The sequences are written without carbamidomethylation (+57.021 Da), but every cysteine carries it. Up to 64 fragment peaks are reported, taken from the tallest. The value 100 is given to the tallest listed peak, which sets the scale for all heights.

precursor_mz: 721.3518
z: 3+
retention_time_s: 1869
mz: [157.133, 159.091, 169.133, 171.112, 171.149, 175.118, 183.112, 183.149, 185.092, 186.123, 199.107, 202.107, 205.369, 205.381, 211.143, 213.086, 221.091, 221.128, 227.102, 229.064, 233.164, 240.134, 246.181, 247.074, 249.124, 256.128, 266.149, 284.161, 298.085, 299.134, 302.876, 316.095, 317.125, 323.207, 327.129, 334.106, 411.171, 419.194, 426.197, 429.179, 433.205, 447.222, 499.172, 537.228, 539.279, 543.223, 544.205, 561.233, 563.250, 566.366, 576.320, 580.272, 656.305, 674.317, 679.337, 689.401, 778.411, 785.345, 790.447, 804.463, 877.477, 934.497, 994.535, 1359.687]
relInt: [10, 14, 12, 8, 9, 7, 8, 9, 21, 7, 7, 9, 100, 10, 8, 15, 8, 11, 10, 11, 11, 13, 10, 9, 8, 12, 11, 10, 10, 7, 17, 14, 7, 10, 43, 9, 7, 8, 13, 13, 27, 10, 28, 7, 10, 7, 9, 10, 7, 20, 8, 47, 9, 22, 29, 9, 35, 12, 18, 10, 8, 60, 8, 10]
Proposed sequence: [Acetyl]-GM[Oxidation]SLNLEPDNVGVVVFGNDK - 85%; else anything else - 15%
PTMs: acetylation on the N-terminus and oxidation on M2 | Chemical formula: C93H148N24O33S | Calculated mass: 2161.0361 Da | Error: -1.2 ppm | Intensity explained: 42% | Cleavages seen: 11 of 19 | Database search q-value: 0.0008 | Protein match: ATP synthase F(1) complex subunit alpha, mitochondrial (Atp5f1a, Q03265) | Protein's organism: Mus musculus
Peak annotations: y4+ (433.21), y5+ (580.27), y6+ (679.34), y7+ (778.41), y8+ (877.48), y9+ (934.50), y13+ (1359.69), b2+ (247.07), b3+ (334.11), b5+ (561.23), b6+ (674.32), y5-NH3+ (563.25), b2-H2O+ (229.06), b3-H2O+ (316.10), b4-H2O+ (429.18), b5-H2O+ (543.22), b5-NH3+ (544.21), b6-H2O+ (656.31), b7-H2O+ (785.35), PDN internal (327.13), PDNV internal (426.20)

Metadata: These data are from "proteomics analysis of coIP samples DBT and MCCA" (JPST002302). Species sampled: Mus musculus. The sample: genotype: wild type; treatment: IgG control pull-down. Proteins were cut into peptides with trypsin. Recorded with HCD fragmentation (instrument: Q Exactive).